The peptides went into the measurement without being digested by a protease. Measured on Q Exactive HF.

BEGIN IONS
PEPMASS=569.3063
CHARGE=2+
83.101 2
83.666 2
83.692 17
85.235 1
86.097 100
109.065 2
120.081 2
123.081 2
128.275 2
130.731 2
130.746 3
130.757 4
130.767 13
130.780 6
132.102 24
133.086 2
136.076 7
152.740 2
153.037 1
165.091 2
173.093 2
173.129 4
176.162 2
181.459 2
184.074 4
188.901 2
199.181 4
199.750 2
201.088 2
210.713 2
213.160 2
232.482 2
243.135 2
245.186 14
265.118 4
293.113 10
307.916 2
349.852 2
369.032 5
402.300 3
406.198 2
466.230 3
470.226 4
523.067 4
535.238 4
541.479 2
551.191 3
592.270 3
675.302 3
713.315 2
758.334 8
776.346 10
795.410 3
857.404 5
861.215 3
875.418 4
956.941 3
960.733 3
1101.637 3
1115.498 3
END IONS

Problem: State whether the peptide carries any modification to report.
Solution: No modifications to list.

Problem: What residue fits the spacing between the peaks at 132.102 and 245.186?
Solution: The distance between the peaks is 113.084, which fits the residue mass of leucine or isoleucine (L/I), 113.084.

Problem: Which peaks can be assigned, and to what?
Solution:
132.102	y1 +L
245.186	y2 +L
293.113	b2 +YE
406.198	b3 +L
535.238	b4 +E
675.302	b6-H2O
776.346	b7-H2O
875.418	b8-H2O
265.118	a2
213.160	VL internal
243.135	EL internal
86.097	immonium L/I
136.076	immonium Y

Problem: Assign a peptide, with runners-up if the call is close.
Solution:
1) YELEGTTVLL: 99%

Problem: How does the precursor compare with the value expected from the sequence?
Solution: Error in ppm: +1.4 (calculated m/z 569.3055).

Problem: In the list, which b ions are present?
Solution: b2, b3 and b4.

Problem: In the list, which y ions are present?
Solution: y1 and y2.